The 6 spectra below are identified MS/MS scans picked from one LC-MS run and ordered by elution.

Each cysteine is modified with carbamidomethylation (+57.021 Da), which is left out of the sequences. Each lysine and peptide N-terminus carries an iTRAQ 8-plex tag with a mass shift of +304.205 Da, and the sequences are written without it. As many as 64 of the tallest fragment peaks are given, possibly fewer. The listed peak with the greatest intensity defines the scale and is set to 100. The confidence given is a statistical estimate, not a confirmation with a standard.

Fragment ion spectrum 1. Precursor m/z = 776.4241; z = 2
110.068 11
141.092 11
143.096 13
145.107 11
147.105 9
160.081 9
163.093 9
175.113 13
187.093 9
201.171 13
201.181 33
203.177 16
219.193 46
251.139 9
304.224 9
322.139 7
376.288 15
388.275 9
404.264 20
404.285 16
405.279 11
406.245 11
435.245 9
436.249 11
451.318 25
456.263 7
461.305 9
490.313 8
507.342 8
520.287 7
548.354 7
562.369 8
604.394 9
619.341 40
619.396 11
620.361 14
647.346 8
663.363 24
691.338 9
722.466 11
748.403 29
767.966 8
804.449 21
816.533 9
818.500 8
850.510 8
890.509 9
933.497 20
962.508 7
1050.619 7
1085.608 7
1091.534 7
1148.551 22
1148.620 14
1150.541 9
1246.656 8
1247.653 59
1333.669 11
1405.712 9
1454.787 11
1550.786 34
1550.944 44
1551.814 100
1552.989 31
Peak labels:
ion	m/z
y6	748.403
y8 +VD	962.508
y9 +E	1091.534
y10 +G	1148.551
b1 +V	404.285
b2 +G	461.305
b5 +EVD	804.449
b6 +E	933.497
a1	376.288
Possible sequences:
1) VGEVDEPAIYR (prob. 90%)
Organism: Arachis hypogaea
Residues whose order the peaks leave open: V4-D5, P7-R11

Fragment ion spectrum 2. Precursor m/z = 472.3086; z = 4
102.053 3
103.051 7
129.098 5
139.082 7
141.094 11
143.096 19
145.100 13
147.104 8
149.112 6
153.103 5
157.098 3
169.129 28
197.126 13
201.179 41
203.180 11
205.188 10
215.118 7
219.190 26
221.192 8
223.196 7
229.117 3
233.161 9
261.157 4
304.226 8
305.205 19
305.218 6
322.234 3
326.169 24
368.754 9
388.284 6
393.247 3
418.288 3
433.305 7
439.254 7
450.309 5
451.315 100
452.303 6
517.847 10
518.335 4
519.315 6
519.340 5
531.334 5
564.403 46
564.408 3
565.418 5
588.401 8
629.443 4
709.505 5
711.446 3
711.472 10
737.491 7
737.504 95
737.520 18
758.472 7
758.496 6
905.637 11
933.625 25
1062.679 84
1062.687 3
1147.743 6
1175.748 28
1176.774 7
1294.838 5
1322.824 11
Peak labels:
ion	m/z
y1 +K	451.315
y2 +L	564.403
y3 +F	711.472
b1 +K	737.520
b3 +PV	933.625
b4 +E	1062.679
b5 +L	1175.748
b6 +F	1322.824
y1-H2O	433.305
a1	709.505
a3	905.637
a6	1294.838
internal PVE	326.169
internal PVEL	439.254
E immonium	102.053
Possible sequences:
1) KPVELFLK (prob. 99%)
Residues whose order the peaks leave open: P2-V3

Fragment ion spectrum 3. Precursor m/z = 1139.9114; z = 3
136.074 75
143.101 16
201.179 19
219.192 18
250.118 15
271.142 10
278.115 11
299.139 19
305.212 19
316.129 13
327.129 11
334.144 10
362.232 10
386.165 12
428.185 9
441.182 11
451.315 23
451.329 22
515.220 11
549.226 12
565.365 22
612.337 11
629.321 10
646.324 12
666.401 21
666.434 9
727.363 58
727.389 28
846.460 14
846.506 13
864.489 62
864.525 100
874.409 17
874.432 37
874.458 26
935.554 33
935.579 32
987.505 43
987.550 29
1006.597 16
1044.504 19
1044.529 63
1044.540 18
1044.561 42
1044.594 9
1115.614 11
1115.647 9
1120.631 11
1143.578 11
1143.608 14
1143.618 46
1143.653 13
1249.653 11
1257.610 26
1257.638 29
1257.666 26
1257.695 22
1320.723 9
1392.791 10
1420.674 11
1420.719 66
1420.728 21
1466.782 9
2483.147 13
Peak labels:
ion	m/z
y1 +K	451.315
y2 +N	565.365
y3 +T	666.401
y5 +PT	864.525
y6 +A	935.554
y7 +A	1006.597
y8 +N	1120.631
y9 +E	1249.653
y10 +A	1320.723
y13++ +TYY	874.458
b1 +G	362.232
b3 +SY	612.337
b4 +D	727.363
b5 +F	874.432
b6 +L	987.505
b7 +G	1044.529
b8 +V	1143.608
b9 +N	1257.638
b10 +Y	1420.719
b19	2483.147
y5-H2O	846.506
a8	1115.614
internal NY-CO	250.118
internal GVN	271.142
internal NY	278.115
internal TYY	428.185
internal NYY	441.182
internal YYST	515.220
Y immonium	136.074
Possible sequences:
1) GSYDFLGVNYYSTYYAENAAPTTNK (prob. 99%)
Organism: Arachis hypogaea
Residues whose order the peaks leave open: S2-Y3, Y11-S12, T13-Y15, P21-T22

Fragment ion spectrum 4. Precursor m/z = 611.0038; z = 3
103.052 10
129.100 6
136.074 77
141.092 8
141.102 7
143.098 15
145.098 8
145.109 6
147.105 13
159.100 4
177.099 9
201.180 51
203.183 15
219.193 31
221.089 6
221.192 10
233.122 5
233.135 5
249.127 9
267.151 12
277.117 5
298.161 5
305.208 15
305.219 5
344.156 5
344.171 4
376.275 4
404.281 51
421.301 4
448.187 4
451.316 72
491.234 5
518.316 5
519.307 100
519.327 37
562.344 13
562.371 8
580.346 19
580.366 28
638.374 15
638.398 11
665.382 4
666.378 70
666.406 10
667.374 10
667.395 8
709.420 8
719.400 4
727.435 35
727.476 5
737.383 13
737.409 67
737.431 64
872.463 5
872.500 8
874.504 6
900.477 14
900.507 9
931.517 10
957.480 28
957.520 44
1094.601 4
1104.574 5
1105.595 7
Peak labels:
ion	m/z
y1 +K	451.316
y2 +E	580.366
y3 +F	727.435
y4 +F	874.504
y5 +G	931.517
y6 +Y	1094.601
b1 +V	404.281
b2 +D	519.307
b3 +F	666.378
b4 +A	737.409
b5 +Y	900.477
b6 +G	957.480
b7 +F	1104.574
y2-H2O	562.344
y3-H2O	709.420
b4-H2O	719.400
a3	638.374
internal FE	277.117
Y immonium	136.074
Possible sequences:
1) VDFAYGFFEK (prob. 99%)
Organism: Arachis hypogaea
Residues whose order the peaks leave open: none

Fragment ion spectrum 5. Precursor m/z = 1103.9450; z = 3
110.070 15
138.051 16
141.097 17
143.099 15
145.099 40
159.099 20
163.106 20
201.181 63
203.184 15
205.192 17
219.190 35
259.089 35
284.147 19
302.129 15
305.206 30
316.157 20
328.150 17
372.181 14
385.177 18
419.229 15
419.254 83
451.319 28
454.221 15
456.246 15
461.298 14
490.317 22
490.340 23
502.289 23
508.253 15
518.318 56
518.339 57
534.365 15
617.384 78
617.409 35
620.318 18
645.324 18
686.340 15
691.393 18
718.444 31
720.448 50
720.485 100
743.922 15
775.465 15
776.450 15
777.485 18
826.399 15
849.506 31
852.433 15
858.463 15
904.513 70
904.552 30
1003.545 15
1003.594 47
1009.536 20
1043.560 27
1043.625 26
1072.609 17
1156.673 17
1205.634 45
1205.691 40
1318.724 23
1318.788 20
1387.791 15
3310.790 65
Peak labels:
ion	m/z
y1 +K	451.319
y4 +PAT	720.448
y5 +E	849.506
y7 +GH	1043.560
y8 +I	1156.673
b1 +N	419.254
b2 +V	518.318
b3 +V	617.384
b4 +T	718.444
b5 +G	775.465
b6 +E	904.513
b9 +VSD	1205.634
b10 +L	1318.724
y2-H2O	534.365
b8-H2O	1072.609
H immonium	110.070
Possible sequences:
1) NVVTGEVSDLSVNGLFFAIGHEPATK (prob. 99%)
Organism: Arachis hypogaea
Residues whose order the peaks leave open: V7-D9, S11-A18, G20-H21, P23-T25

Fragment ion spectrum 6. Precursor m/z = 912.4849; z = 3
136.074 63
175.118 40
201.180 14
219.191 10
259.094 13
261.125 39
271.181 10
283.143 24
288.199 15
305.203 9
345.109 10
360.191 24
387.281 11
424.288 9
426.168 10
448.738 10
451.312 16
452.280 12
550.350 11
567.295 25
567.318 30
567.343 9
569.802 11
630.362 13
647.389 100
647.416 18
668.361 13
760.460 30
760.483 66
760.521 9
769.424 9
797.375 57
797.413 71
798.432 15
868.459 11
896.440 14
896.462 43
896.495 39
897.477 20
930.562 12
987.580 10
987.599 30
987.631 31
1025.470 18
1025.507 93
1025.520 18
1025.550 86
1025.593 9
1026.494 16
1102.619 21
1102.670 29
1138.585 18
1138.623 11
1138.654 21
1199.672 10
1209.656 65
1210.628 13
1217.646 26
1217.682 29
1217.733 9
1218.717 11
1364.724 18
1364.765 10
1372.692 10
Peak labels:
ion	m/z
y1 +R	175.118
y2 +I	288.199
y5 +PYV	647.389
y6 +L	760.483
y8 +GI	930.562
y9 +G	987.599
b1 +F	452.280
b2 +D	567.318
b3 +T	668.361
b4 +E	797.413
b5 +V	896.462
b6 +E	1025.507
b7 +L	1138.585
b9 +AY	1372.692
y2-NH3	271.181
y5-NH3	630.362
y18-H2O++	1025.550
a1	424.288
internal PY	261.125
internal PYV	360.191
internal YFD	426.168
Y immonium	136.074
Possible sequences:
1) FDTEVELAYFDNGGILPYVIR (prob. 98%)
Residues whose order the peaks leave open: A8-Y9, F10-N12, G14-I15, P17-V19

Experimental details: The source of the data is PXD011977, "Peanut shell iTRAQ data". The sample was sourced from Arachis hypogaea. The sample: run type: fraction series; material: shell; extract: high-pH reversed-phase peptide fraction; itraq channels: mixed treatment conditions. Peptides were generated by digestion with trypsin. Instrument = TripleTOF 5600.